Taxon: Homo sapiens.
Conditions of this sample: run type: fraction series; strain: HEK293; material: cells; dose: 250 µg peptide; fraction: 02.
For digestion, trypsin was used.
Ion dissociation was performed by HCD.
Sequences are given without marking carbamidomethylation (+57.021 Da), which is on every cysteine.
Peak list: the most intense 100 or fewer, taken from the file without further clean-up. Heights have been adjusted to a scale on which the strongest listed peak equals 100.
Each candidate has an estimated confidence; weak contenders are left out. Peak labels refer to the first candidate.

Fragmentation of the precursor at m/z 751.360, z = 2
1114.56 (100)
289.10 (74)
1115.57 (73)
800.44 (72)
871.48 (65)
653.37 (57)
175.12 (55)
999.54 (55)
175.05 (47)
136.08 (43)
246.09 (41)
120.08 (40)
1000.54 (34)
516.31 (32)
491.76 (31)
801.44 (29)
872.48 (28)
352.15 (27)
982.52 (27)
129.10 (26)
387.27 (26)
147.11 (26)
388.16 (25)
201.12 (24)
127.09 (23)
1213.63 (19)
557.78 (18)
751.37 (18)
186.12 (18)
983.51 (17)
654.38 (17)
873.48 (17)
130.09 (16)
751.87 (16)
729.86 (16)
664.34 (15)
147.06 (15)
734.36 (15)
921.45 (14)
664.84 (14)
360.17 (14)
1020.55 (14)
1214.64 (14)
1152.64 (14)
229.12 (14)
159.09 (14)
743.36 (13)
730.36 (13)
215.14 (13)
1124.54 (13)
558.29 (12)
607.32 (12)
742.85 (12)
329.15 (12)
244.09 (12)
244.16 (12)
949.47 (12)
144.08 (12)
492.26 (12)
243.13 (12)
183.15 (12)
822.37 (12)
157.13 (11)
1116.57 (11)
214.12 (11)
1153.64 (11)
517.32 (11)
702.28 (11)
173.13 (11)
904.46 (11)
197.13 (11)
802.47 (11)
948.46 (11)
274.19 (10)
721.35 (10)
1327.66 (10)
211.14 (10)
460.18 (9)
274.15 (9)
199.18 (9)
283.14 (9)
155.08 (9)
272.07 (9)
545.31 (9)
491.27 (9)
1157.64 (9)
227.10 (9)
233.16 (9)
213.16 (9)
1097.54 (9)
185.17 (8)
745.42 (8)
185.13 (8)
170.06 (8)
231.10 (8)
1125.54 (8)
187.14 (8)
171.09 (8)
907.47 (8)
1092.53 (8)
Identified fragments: y1 (175.12) | y2 (274.19) | y3 (387.27) | y4 (516.31) | y5 (653.37) | y6 (800.44) | y7 (871.48) | y8 (999.54) | y9 (1114.56) | y9(2+) (557.78) | y10 (1213.63) | y10(2+) (607.32) | y11(2+) (664.34) | b1 (175.05) | b2 (289.10) | b3 (388.16) | b6 (702.28) | y8-NH3 (982.52) | y8-H2O(2+) (491.27) | y8-NH3(2+) (491.76) | y9-NH3 (1097.54) | b2-NH3 (272.07) | a1 (147.06) | a3 (360.17) | parent-NH3(2+) (742.85) | int LV-CO (185.17) | int NV-CO (186.12) | int LV (213.16) | int NV (214.12) | int EL-CO (215.14) | int EL (243.13) | int DQ (244.09) | int NVD (329.15) | F immonium (120.08) | y8-NH3(2+) M+1 (492.26) | y4 M+1 (517.32) | y9(2+) M+1 (558.29) | y5 M+1 (654.38) | y11(2+) M+1 (664.84) | parent-NH3(2+) M+1 (743.36) | y6 M+1 (801.44) | y7 M+1 (872.48) | y7 M+2 (873.48) | y8-NH3 M+1 (983.51) | y8 M+1 (1000.54) | y9 M+1 (1115.57) | y9 M+2 (1116.57) | y10 M+1 (1214.64)
Ranked matches:
* (+43.01)-MNVDQAFHELVR, near certain
Mods: carbamylation on the N-terminus
Molecular formula: C64H100N20O20S
Monoisotopic mass: 1500.7143 Da
Organism: Homo sapiens
Observed mass: 1500.705 Da
Residues the ladder does not order: none